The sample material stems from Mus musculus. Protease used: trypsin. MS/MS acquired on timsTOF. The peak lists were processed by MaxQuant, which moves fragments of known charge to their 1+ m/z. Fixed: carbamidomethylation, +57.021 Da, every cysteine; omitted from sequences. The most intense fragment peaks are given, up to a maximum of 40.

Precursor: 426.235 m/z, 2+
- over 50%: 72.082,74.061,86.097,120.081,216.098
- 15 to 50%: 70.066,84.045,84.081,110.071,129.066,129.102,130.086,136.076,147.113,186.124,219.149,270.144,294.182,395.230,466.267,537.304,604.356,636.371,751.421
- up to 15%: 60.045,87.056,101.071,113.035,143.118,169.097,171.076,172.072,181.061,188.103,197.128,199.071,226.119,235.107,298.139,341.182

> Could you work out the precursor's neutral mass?
Neutral mass = 2 × (m/z − 1.00728) = 850.455 Da.

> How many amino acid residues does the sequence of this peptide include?
Peptide length = 8 residues.

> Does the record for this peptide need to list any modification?
No, there is none to report.

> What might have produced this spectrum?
{"TNVAATFK": 0.99}

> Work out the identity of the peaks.
  72.082 immonium V
  74.061 a1
  84.081 immonium K-NH3
  87.056 immonium N
  120.081 immonium F
  129.102 y1-H2O
  130.086 y1-NH3
  147.113 y1
  188.103 a2
  199.071 b2-NH3
  216.098 b2
  294.182 y2
  298.139 b3-NH3
  395.230 y3
  466.267 y4
  537.304 y5
  636.371 y6

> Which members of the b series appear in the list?
b2.

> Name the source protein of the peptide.
ATP-citrate synthase (Acly, Q91V92), residues 348 to 355.

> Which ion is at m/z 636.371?
m/z 636.371, ion y6, the last 6 residues (VAATFK), charge 1+.